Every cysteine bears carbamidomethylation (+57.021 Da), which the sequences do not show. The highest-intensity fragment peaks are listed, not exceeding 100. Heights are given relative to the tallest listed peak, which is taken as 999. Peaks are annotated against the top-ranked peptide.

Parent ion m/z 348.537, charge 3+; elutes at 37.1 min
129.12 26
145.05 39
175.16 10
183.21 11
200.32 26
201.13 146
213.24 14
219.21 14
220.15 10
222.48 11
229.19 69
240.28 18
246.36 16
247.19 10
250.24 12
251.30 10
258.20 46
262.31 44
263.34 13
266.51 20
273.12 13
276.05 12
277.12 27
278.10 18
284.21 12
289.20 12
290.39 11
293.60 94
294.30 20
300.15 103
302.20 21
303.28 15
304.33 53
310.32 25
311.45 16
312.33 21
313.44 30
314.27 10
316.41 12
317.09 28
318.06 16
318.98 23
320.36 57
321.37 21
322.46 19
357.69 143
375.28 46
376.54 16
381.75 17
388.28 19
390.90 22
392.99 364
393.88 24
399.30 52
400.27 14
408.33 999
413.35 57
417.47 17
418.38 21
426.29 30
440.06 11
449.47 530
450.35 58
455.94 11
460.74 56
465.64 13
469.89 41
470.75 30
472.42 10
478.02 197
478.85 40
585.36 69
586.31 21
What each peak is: 258.20 [y_4^2] | 293.60 [y_5^2 +A] | 408.33 [y_7^2 +TQ] | 229.19 [b_2 +DL] | 201.13 [a_2] | 302.20 [a_3] | 357.69 [y_6^2 or b_7^2]
Call: DLTQAALRR
Confidence in the match: 99%
PTMs: none
Molecular formula: C43H78N16O14
Bonds covered: 3 of 8

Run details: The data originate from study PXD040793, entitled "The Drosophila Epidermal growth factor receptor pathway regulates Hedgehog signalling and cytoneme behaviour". The origin of the sample is Drosophila melanogaster. Sample details: material: whole larvae; genotype: act-Gal4, Gal80ts > UAS-Ihog-RFP; treatment: RFP-Trap pull-down of Ihog-RFP; time: 18 h transgene expression; extract: RFP-Trap immunoprecipitate. Proteins were cut into peptides with trypsin. For these measurements the instrument was LTQ Orbitrap Velos and fragmentation was done by CID. MS2 resolution: low (0.5 m/z tolerance).